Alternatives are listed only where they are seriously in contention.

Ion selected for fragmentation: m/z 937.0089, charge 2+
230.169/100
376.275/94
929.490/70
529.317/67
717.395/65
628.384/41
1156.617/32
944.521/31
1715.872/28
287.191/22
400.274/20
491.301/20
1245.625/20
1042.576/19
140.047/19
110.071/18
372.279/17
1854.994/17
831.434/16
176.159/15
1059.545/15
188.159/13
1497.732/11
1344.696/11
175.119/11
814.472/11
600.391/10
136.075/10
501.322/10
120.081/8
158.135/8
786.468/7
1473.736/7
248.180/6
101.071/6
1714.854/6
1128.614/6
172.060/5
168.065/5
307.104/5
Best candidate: [TMT6plex]-GIEVWDLNPEDK[TMT6plex] (99%)
PTMs: a TMT 6/10/11-plex tag on the N-terminus and a TMT 6/10/11-plex tag on K12
Chemical formula: C79[13C]8H135N17[15N]2O26
Bond coverage: 10 of 11
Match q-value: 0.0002
Protein's organism: Nematostella vectensis
Measured neutral mass: 1872.003 Da
Peak assignments:
230.169/100 tag ion
376.275/94 y1
929.490/70 b6
529.317/67 b3
717.395/65 y4
628.384/41 b4
1156.617/32 b8
944.521/31 y6
1715.872/28 none
287.191/22 b1
400.274/20 b2
491.301/20 y2
1245.625/20 y8
1042.576/19 b7
140.047/19 none
110.071/18 none
372.279/17 a2
1854.994/17 none
831.434/16 y5
176.159/15 none
1059.545/15 y7
188.159/13 none
1497.732/11 b11
1344.696/11 y9
175.119/11 none
814.472/11 none
600.391/10 a4
136.075/10 none
501.322/10 a3
120.081/8 none
158.135/8 none
786.468/7 none
1473.736/7 y10
248.180/6 none
101.071/6 none
1714.854/6 none
1128.614/6 a8
172.060/5 none
168.065/5 none
307.104/5 none

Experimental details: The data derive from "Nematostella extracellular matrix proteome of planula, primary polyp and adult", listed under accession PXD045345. Sample species: Nematostella vectensis. The digestion used trypsin. The instrument used was Q Exactive.